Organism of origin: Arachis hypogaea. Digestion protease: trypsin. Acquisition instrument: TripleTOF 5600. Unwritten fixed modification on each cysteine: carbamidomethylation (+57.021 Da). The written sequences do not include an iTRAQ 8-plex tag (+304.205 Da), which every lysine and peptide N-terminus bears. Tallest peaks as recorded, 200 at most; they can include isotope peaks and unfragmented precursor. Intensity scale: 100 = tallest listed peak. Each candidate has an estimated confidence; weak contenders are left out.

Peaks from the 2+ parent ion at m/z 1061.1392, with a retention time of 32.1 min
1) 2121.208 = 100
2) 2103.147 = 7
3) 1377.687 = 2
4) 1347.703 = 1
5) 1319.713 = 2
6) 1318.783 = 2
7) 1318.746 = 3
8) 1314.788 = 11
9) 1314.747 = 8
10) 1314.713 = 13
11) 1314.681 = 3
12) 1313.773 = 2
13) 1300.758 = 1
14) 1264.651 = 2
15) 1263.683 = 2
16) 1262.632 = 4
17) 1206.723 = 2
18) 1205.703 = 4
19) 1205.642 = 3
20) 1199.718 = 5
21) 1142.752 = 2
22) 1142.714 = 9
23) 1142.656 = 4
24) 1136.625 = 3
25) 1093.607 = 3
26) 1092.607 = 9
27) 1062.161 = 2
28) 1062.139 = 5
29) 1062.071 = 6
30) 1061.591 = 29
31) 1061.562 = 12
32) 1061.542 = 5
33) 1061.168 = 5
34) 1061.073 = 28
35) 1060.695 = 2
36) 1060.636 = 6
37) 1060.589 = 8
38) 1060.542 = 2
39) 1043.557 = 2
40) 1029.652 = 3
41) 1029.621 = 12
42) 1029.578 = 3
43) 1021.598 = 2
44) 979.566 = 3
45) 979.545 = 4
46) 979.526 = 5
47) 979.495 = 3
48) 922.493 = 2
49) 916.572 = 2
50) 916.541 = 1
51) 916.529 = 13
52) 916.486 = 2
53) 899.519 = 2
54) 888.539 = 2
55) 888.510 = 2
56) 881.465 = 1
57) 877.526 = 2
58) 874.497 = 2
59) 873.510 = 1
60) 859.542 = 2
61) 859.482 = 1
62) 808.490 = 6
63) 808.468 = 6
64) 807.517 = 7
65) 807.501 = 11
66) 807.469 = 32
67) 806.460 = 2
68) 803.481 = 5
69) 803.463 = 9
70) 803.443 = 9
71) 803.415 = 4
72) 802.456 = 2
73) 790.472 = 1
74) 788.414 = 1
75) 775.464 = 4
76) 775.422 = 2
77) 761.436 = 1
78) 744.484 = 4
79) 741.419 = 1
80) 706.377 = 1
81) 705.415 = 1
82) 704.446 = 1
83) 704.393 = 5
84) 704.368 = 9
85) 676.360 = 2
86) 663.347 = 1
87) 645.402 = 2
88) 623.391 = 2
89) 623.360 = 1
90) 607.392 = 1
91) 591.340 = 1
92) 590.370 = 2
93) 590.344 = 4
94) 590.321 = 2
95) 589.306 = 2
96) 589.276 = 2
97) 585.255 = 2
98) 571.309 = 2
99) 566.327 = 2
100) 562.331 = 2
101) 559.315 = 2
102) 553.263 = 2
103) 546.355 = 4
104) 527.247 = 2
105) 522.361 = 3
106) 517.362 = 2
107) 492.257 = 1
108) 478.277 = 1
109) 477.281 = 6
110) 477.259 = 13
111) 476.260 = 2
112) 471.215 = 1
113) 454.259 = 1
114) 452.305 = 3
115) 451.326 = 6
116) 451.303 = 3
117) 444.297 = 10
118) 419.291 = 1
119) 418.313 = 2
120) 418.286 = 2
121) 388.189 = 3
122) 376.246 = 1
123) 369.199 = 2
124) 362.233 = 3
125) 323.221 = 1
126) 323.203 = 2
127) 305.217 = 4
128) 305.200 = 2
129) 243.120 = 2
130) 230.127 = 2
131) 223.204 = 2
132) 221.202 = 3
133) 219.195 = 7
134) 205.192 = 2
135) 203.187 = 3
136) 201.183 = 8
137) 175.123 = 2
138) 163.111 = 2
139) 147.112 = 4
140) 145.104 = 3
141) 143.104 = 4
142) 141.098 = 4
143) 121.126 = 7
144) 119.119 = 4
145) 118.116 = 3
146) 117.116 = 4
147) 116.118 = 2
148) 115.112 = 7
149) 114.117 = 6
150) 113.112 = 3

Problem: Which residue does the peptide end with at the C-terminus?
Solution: Lysine, written K.

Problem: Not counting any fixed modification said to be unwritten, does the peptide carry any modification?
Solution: Modifications to report: none.

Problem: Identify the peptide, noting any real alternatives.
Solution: GDINVLLLGDPSTAK
Estimated confidence: very high

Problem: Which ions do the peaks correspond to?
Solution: b6 (916.53) | b2 (477.26) | b7 (1029.62) | y5 (807.50) | y8 (1092.61) | b8 (1142.71) | b5 (803.46) | b10 (1314.75) | reporter ion (115.11) | y1 (451.33) | reporter ion (114.12) | b4 (704.39) | b9 (1199.72) | reporter ion (117.12) | y9 (1205.70) | reporter ion (119.12) | b3 (590.34) | a5 (775.46) | y7 (979.55) | reporter ion (113.11) | y8 13C (1093.61) | y2 (522.36) | b1 (362.23) | reporter ion (118.12) | reporter ion (116.12) | y3 (623.39) | y10 (1318.78) | b6-NH3 (899.52) | a6 (888.54) | y5-NH3 (790.47) | y10-H2O (1300.76)

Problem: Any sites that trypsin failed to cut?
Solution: It has none.